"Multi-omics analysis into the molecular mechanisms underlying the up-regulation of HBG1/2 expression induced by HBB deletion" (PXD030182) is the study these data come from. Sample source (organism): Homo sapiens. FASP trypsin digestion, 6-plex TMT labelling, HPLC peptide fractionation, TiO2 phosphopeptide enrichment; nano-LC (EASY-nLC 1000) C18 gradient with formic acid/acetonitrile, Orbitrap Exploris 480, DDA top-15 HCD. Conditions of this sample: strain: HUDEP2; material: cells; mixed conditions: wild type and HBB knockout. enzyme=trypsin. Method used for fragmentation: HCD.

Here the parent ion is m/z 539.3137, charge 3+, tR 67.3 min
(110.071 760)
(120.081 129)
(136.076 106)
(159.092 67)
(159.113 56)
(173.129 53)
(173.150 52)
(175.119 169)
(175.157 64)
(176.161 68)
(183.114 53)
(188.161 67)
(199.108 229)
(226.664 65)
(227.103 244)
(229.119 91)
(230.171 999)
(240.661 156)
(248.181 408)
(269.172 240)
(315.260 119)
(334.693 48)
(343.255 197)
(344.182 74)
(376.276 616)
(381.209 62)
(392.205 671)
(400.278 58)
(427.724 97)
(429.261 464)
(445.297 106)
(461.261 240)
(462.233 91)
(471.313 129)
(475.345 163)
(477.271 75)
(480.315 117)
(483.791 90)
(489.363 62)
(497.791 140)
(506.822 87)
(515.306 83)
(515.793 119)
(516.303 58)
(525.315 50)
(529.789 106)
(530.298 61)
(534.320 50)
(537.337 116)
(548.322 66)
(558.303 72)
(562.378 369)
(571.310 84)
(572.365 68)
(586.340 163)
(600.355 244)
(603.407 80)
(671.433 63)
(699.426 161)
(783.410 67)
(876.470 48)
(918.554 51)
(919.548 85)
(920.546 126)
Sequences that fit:
#1 (+229.16)-IHGMDASISVK(+229.16) (prob. 0.99)
Calculated monoisotopic mass: 1614.9169 Da; Error: +1.5 ppm; From protein: Intermembrane lipid transfer protein VPS13C (VPS13C, Q709C8); Protein positions: 1624-1634; Precursor neutral mass: 1614.919 Da; Residues the ladder does not order: S7-I8
What each peak is:
230.171: cleaved tag
110.071: immonium H
392.205: b5²⁺
376.276: y1
562.378: y3
269.172: b3²⁺
343.255: b1
475.345: y2
240.661: b2²⁺
315.260: a1
480.315: b2
537.337: b3
427.724: b6²⁺
462.233: b7-H2O²⁺
783.410: b5
334.693: b4²⁺